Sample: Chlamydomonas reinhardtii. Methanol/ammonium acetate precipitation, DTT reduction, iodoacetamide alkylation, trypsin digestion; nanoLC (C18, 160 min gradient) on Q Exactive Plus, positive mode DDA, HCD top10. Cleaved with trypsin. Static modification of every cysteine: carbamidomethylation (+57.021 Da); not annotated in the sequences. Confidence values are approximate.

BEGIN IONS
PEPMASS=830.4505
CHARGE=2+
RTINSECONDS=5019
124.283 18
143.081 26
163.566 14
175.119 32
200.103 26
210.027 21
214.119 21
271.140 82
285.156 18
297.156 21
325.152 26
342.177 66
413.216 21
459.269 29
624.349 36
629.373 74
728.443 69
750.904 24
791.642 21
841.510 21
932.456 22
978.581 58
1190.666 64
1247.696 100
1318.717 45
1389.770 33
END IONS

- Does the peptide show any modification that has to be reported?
  Nope.

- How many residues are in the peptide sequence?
  The peptide is 17 residues long.

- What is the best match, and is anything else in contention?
  AAQAAGPDHLVGLGNLR (confident)

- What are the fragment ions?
  143.08 b2, 175.12 y1, 200.10 AQ internal, 271.14 b3, 285.16 LGN internal, 297.16 AAGP internal, 325.15 b4-17, 342.18 b4, 413.22 b5, 459.27 y4, 624.35 y12^2+, 629.37 y6, 728.44 y7, 750.90 y15-17^2+, 932.46 b10, 978.58 y9, 1190.67 y11, 1247.70 y12, 1318.72 y13, 1389.77 y14

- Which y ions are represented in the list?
  y1, y4, y6, y7, y9, y11, y12, y13 and y14.